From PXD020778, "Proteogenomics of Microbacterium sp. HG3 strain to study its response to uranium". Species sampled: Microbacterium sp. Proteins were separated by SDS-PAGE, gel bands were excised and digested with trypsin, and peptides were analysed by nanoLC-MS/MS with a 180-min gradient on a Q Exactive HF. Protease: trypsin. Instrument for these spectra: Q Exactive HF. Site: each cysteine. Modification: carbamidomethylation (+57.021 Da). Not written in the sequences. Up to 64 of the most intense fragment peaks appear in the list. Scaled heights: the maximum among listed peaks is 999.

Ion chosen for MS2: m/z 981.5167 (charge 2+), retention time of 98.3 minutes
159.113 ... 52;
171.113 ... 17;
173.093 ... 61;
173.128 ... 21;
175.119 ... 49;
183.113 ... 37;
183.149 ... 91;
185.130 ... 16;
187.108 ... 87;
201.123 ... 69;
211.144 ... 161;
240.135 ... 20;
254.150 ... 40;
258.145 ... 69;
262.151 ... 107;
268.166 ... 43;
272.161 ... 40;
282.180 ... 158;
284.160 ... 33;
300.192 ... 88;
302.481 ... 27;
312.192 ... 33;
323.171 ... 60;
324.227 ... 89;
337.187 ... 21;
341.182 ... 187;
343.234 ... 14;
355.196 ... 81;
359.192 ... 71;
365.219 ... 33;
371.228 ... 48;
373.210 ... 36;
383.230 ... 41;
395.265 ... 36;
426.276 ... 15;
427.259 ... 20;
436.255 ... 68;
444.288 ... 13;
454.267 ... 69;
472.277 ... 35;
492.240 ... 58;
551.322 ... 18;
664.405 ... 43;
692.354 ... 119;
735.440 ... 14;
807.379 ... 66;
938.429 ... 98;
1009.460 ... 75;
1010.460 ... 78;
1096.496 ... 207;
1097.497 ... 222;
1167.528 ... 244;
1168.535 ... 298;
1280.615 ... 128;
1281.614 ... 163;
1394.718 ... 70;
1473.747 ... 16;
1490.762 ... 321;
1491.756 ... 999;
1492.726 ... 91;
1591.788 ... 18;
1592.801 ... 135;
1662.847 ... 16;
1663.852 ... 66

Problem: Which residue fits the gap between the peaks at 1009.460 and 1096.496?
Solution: The interval measures 87.036 and matches serine (S), residue mass 87.032.

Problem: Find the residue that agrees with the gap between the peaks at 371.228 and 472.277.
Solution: The match is threonine (T): gap 101.049, residue mass 101.048.

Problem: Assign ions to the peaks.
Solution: y14 (1490.762), y11 isotope (1168.535), y11 (1167.528), y10 isotope (1097.497), y10 (1096.496), y12 isotope (1281.614), b3-18 (282.180), y12 (1280.615), y6 (692.354), y2 (262.151), y8 (938.429), int PLL (324.227), b3 (300.192), y9 isotope (1010.460), y9 (1009.460), int SVAT (359.192), b5-18 (454.267), b2 (201.123), int SVA (258.145), y7 (807.379), y4 (492.240), y1 (175.119), b4 (371.228), b7-18 (664.405), int ATPL (383.230), int VAT-18 (254.150), int VAT (272.161), b2-18 (183.113), int PLLA (395.265), b5 (472.277), int TPL (312.192), a2 (173.128), int SVA-18 (240.135), b6-18 (551.322), y15 (1591.788), y16 (1662.847), a4 (343.234)

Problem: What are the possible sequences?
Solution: ISVATPLLASAMDTVTESR
Reliability: very strong, 99%
Not ruled out: none